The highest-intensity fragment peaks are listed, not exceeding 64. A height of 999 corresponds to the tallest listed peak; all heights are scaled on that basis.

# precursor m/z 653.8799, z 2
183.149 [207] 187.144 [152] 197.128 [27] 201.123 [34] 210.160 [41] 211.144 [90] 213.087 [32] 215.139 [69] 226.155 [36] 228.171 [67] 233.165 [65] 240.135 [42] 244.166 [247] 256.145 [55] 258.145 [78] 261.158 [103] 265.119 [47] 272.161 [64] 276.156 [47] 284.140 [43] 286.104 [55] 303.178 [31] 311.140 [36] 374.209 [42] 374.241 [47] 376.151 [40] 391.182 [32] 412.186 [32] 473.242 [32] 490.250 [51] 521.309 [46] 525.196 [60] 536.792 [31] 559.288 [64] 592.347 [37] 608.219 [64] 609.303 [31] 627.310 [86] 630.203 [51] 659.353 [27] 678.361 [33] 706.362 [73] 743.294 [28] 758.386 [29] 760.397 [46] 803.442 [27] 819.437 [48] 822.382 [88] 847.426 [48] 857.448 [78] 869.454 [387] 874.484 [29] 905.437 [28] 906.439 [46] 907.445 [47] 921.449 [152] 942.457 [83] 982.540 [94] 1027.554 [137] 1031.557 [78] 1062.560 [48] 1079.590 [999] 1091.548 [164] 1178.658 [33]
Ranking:
- KVPIYNAFINK - 0.99
PTMs: none; Elemental formula: C63H99N15O15; Monoisotopic mass: 1305.7445 Da; Mass error: +0.6 ppm; Matched intensity: 41%; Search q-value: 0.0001; Source protein: U3 small nucleolar RNA-associated protein 5 (UTP5, Q04177); Residues: 288-298; Organism: Saccharomyces cerevisiae; Observed mass: 1305.745 Da
Fragment assignments: b2-H2O 210.160, b2-NH3 211.144, b2 228.171, y2 261.158, internal PIY 374.209, y3 374.241, y4 521.309, internal PIYNA 559.288, y5 592.347, internal PIYNAF 706.362, y7 869.454, y8 982.540, y9-NH3 1062.560, y9 1079.590, y10 1178.658

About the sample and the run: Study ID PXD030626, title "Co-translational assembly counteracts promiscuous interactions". Organism(s): Saccharomyces cerevisiae. Experimental condition: material: affinity pull-down eluate. Proteolysis was carried out with trypsin. MS used: Orbitrap Fusion Lumos. Processing: isotope clusters collapsed and converted to charge 1; other peaks left as measured.